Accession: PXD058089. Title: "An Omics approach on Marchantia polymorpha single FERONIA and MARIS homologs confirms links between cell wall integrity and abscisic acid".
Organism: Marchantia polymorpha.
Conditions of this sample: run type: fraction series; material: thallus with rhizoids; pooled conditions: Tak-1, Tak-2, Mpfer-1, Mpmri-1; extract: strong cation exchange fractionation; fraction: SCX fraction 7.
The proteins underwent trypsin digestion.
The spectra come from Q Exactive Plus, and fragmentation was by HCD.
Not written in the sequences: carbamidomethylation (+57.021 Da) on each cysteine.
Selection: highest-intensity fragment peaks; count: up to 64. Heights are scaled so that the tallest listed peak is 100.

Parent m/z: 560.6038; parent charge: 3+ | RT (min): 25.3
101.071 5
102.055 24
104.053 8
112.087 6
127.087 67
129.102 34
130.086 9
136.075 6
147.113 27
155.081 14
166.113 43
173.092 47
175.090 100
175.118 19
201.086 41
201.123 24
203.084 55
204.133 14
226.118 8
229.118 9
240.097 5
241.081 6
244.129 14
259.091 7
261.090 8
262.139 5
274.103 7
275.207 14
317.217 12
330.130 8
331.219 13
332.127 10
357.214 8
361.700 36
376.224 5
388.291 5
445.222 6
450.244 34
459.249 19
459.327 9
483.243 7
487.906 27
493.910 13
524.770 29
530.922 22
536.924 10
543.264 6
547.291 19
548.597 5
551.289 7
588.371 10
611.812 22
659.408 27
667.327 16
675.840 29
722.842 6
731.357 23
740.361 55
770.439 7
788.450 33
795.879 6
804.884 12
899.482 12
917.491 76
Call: AEEQEKQDYLDRR
Estimated confidence: 0.99
Other contenders: nothing close
Elemental formula: C69H110N22O27
Theoretical neutral mass: 1678.7911 Da
Error: -0.9 ppm
Intensity explained: 36%
Bond coverage: 9 of 12
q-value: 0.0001
Protein's organism: Marchantia polymorpha
Observed mass: 1678.790 Da
Residues whose order the peaks leave open: Q7-D8, Y9-D11
Identified fragments: y1 +R = 175.118, y2 +R = 331.219, y2++ = 166.113, y5++ +YLD = 361.700, y7++ +QD = 483.243, y8++ +K = 547.291, y9++ +E = 611.812, y10++ +Q = 675.840, y11++ +E = 740.361, y11+++ = 493.910, y12++ +E = 804.884, y12+++ = 536.924, b2 +AE = 201.086, b3 +E = 330.130, y10-NH3++ = 667.327, y11-H2O++ = 731.357, y12-H2O++ = 795.879, a2 = 173.092, imm Q = 101.071, imm E = 102.055, imm R-NH3 = 112.087, imm Y = 136.075